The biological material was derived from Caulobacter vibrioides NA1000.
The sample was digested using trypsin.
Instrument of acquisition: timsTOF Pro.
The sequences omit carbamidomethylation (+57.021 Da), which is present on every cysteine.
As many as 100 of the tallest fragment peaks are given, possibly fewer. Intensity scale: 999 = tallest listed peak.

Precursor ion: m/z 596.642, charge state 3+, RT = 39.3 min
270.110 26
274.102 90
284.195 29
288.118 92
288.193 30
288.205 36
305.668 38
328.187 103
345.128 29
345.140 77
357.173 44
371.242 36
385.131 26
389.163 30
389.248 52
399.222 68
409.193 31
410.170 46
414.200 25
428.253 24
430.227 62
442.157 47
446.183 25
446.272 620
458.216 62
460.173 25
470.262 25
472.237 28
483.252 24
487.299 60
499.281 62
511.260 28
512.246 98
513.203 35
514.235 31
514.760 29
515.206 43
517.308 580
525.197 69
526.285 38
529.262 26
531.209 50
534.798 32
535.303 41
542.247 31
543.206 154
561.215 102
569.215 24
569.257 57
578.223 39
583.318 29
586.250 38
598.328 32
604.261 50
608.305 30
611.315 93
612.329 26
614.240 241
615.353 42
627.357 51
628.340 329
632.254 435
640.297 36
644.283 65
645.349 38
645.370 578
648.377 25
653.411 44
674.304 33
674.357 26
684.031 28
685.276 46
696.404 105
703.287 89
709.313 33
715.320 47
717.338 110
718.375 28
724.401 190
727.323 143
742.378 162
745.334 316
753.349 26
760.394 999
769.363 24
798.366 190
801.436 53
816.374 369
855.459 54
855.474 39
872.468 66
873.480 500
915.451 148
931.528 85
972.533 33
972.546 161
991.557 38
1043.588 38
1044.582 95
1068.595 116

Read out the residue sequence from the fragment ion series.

The precursor at m/z 596.642 with charge 3+ has a neutral mass of 1786.904 Da.

In the y series, reading runs from the C-terminus and begins at water plus a proton (19.018):
y2 288.205: +269.187 = a gap consistent with L/I + R
y3 389.248: +101.043 = T
y4 446.272: +57.024 = G
y5 517.308: +71.036 = A
y6 645.370: +128.062 = Q
y7 760.394: +115.024 = D
y8 873.480: +113.086 = L/I
y9 972.546: +99.066 = V
y10 1043.588: +71.042 = A
What remains between the final y ion and the whole peptide (MH+)? 744.32 = a stretch that the mass alone does not identify

b ions: N-terminus first, starting mass one proton (1.007):
b? 288.118: +287.111 = a gap consistent with T + W
b? 389.163: +101.045 = T
b? 446.183: +57.020 = G
b? 561.215: +115.032 = D
b? 632.254: +71.039 = A
b? 745.334: +113.080 = L/I
b? 816.374: +71.040 = A
b? 915.451: +99.077 = V

These steps get as far as <gap 287.111>TGDALAVLDQAGT<gap 269.187>, leaving the gaps open. Leu and Ile weigh the same, so both are written L.

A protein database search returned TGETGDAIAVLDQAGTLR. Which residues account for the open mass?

287.111 = TGE (calculated 287.112)
269.187 = LR (calculated 269.185)
Its calculated mass is 1786.906 Da, and the precursor gives 1786.904.

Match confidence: confident, 99%
Marked peaks:
270.110  b3-H2O
274.102  internal-TGD
284.195  internal-IAV
288.118  b3
288.205  y2
328.187  internal-VLD
345.140  internal-GETG
371.242  y3-H2O
389.163  b4
389.248  y3
399.222  internal-AVLD
446.183  b5
446.272  y4
517.308  y5
543.206  b6-H2O
561.215  b6
604.261  a7
614.240  b7-H2O
627.357  y6-H2O
628.340  y6-NH3
632.254  b7
645.370  y6
717.338  a8
727.323  b8-H2O
742.378  y7-H2O
745.334  b8
760.394  y7
798.366  b9-H2O
816.374  b9
855.474  y8-H2O
873.480  y8
915.451  b10
972.546  y9
1043.588  y10